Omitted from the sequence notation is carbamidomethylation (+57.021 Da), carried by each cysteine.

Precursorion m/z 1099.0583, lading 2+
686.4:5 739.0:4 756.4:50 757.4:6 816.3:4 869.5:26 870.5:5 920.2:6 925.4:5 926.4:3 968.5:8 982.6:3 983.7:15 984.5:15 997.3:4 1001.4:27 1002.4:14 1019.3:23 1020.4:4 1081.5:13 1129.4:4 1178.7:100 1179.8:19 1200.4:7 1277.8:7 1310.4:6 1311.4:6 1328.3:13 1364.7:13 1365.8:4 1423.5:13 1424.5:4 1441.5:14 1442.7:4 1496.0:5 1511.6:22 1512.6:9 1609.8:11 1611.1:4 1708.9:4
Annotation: 756.4 [y(7)] | 757.4 [y(7) iso1] | 816.3 [b(9)-NH3] | 869.5 [y(8)] | 870.5 [y(8) iso1] | 920.2 [b(10)] | 968.5 [y(9)] | 984.5 [y(19) 2+] | 1001.4 [b(11)-H2O] | 1019.3 [b(11)] | 1020.4 [b(11) iso1] | 1081.5 [y(10)] | 1178.7 [y(11)] | 1179.8 [y(11) iso1] | 1277.8 [y(12)] | 1310.4 [b(14)-H2O] | 1311.4 [b(14)-NH3] | 1328.3 [b(14)] | 1364.7 [y(13)] | 1365.8 [y(13) iso1] | 1423.5 [b(15)-H2O] | 1441.5 [b(15)] | 1442.7 [b(15) iso1] | 1609.8 [y(15)]
Call: GGDGAMVNMSVPIVLPLGDAQR (almost certain)
Modifications: none; Chemical formula: C93H157N27O30S2; Monoisotopic mass: 2196.1031 Da; Precursor mass error: -0.5 ppm; Intensity explained: 78%; Cleavages seen: 9 of 21; Neutral mass: 2196.102 Da; Order not shown by the fragments: G1-D3, G4-V7, N8-M9, P16-R22

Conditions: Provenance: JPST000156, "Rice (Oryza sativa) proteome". The sample was taken from Oryza sativa. Recorded for this sample: material: undifferentiated cultured cells; extract: tryptic digest. The enzyme used for digestion was trypsin. Tandem mass spectra were obtained on LTQ Orbitrap. Expect fragment mass errors of up to 0.5 m/z.